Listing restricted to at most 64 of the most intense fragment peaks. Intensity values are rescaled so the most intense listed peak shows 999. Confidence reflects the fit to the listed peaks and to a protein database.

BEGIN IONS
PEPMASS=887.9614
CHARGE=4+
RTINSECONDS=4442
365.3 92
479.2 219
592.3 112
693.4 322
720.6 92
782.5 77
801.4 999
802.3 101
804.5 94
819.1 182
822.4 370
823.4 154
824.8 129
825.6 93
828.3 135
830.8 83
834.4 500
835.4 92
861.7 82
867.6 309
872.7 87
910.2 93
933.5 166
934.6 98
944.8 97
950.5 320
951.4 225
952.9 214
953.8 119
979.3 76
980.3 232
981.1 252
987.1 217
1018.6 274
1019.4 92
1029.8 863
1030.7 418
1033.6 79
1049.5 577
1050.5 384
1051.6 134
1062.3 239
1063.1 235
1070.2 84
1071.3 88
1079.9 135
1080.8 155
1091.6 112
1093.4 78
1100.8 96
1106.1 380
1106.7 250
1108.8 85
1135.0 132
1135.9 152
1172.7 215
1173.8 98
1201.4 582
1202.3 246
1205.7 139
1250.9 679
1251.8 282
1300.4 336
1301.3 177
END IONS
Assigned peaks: 365.3 y(3) | 479.2 y(4) | 592.3 y(5) | 693.4 y(6) | 801.4 b(24) 3+ | 822.4 y(7) | 823.4 y(7) iso1 | 834.4 b(25) 3+ | 933.5 y(8)-NH3 | 934.6 y(8)-NH3 iso1 | 950.5 y(8) | 951.4 y(8) iso1 | 952.9 y(19) 2+ or b(28) 3+ | 980.3 b(19) 2+ | 1029.8 b(20) 2+ | 1049.5 y(9) | 1050.5 y(9) iso1 | 1079.9 b(21) 2+ | 1106.1 b(32) 3+ | 1108.8 b(22) 2+ | 1172.7 b(23) 2+ | 1201.4 b(24) 2+ | 1205.7 y(11) | 1250.9 b(25) 2+ | 1300.4 b(26) 2+
Peptide: LDEPSSNKVLPITIHGDAAVTGQGVVQETLNMSK
Posterior probability: 0.99
Mods: none | Elemental formula: C152H254N42O53S | Theoretical neutral mass: 3547.8192 Da | Share of listed intensity explained: 59% | Cleavages seen: 14 of 33 | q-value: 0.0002

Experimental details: Proteolysis: trypsin. Precursors were fragmented using CID; instrument: LTQ Orbitrap Elite. Fragment tolerance: 0.5 m/z.